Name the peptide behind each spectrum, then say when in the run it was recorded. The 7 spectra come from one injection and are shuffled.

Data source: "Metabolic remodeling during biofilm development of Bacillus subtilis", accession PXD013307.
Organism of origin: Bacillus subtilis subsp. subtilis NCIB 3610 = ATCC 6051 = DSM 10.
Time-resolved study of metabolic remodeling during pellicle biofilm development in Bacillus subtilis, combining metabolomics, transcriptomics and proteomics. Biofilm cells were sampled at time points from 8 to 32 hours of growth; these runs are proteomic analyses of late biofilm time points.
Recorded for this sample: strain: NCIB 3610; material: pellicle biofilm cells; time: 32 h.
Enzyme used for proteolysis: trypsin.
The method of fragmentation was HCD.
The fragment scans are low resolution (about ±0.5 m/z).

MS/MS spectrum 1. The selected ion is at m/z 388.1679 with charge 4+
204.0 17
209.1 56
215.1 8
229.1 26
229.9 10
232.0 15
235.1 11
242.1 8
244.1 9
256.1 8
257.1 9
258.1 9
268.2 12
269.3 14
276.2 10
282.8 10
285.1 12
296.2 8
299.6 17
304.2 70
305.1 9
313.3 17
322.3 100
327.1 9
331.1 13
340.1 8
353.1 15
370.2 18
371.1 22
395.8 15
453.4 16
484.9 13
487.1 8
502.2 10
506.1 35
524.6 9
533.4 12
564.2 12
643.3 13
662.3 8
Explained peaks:
* 304.2 = y2
* 506.1 = y4
* 643.3 = y5
* 395.8 = y6 2+
* 453.4 = y7 2+
* 533.4 = y8 2+
* 209.1 = b2
* 322.3 = b3 or y5 2+
Best match: AHLYC[+57.0215]DFHSDER
P(correct): 99%
Not ruled out: n/a
Recorded at 22.3 min

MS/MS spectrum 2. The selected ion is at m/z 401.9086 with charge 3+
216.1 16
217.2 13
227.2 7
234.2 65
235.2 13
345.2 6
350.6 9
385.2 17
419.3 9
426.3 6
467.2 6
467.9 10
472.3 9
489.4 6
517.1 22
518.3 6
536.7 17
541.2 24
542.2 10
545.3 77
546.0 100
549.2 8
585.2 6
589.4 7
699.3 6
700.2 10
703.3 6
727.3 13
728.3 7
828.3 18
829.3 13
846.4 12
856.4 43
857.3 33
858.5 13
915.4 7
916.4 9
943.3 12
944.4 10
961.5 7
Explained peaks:
* 419.3 = y4
* 846.4 = y9
* 489.4 = y10 2+
* 546.0 = y11 2+
* 227.2 = b2
* 472.3 = b5
Best match: ILMGGTLVSGKK
P(correct): 99%
Not ruled out: n/a
Recorded at 31.7 min

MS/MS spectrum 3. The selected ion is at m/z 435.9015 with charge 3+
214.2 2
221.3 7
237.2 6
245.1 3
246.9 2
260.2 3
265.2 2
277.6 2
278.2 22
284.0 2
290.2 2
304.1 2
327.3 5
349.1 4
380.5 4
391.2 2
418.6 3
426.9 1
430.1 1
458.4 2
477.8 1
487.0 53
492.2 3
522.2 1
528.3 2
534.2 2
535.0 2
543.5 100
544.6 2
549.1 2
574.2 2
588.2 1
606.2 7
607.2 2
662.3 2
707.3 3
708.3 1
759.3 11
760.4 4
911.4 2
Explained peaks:
* 492.2 = y4
* 759.3 = y7
* 380.5 = y7 2+
* 487.0 = y9 2+
* 543.5 = y10 2+
* 221.3 = b2
* 760.4 = y7 13C
Best match: GYLGRPGLTSER
P(correct): 99%
Not ruled out: n/a
Recorded at 25.3 min

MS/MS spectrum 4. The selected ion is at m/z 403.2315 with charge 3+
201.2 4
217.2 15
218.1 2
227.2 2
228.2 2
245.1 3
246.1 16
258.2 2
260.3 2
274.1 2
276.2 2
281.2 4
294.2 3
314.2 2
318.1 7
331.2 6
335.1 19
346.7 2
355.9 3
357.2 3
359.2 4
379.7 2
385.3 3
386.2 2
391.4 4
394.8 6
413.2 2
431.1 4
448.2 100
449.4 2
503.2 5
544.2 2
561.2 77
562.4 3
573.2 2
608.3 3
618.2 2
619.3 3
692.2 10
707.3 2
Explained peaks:
* 355.9 = y6 2+
* 391.4 = y7 2+
* 448.2 = y8 2+
* 318.1 = b6 2+
Best match: ANQIAHALIEK
P(correct): 95%
Not ruled out: n/a
Recorded at 27.4 min

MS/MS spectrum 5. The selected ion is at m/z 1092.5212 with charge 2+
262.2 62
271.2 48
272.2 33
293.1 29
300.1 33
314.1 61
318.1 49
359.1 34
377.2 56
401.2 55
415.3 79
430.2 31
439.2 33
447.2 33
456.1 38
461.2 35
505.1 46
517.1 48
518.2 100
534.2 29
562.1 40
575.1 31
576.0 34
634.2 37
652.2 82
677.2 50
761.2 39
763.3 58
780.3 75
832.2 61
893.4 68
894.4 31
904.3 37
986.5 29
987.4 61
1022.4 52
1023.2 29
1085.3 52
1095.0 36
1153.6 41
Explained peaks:
* 262.2 = y2
* 377.2 = y3
* 505.1 = y4
* 652.2 = y5
* 780.3 = y6
* 893.4 = y7
* 300.1 = b3
* 415.3 = b4
* 562.1 = b5
* 677.2 = b6
* 904.3 = b8
* 534.2 = a5
* 894.4 = y7 13C
Best match: TPTDFDQVQMQIQFKDDK
P(correct): 99%
Not ruled out: n/a
Recorded at 44.1 min

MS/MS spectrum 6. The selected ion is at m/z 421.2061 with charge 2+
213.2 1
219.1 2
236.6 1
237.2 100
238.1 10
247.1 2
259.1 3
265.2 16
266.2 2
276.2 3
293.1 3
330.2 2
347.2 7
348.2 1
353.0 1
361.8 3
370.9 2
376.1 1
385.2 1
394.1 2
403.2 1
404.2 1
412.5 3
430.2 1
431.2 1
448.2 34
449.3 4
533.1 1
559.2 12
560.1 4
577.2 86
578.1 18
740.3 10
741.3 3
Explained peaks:
* 276.2 = y2
* 347.2 = y3
* 448.2 = y4
* 577.2 = y5
* 740.3 = y6
* 265.2 = b2
* 259.1 = y2-NH3
* 559.2 = y5-H2O
* 361.8 = y6-H2O 2+
* 237.2 = a2
* 449.3 = y4 13C
* 560.1 = y5-H2O 13C
* 578.1 = y5 13C
* 741.3 = y6 13C
Best match: TYETATR
P(correct): 99%
Not ruled out: n/a
Recorded at 15.2 min

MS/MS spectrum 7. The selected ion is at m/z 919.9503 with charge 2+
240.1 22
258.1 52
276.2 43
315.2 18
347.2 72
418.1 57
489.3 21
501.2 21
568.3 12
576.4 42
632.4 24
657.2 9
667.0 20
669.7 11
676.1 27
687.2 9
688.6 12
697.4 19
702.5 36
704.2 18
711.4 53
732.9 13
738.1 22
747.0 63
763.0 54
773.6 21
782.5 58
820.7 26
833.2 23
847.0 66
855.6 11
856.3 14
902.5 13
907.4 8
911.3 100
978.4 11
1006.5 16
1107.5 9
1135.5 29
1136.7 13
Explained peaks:
* 276.2 = y2
* 347.2 = y3
* 418.1 = y4
* 489.3 = y5
* 576.4 = y6
* 704.2 = y7
* 833.2 = y8
* 763.0 = y14 2+
* 315.2 = b3
* 501.2 = b5
* 657.2 = b6
* 907.4 = b8
* 1006.5 = b9
* 1135.5 = b10
* 568.3 = b10 2+
* 632.4 = b11 2+
* 676.1 = b12 2+
* 711.4 = b13 2+
* 747.0 = b14 2+
* 782.5 = b15 2+
* 687.2 = y7-NH3
* 820.7 = y15 2+ or b7
* 847.0 = b16 2+ or y16-H2O 2+
* 911.3 = precursor-H2O 2+
* 1136.7 = b10 13C
Best match: KADADRYSVEQSAAAEK
P(correct): 99%
Not ruled out: n/a
Recorded at 18.7 min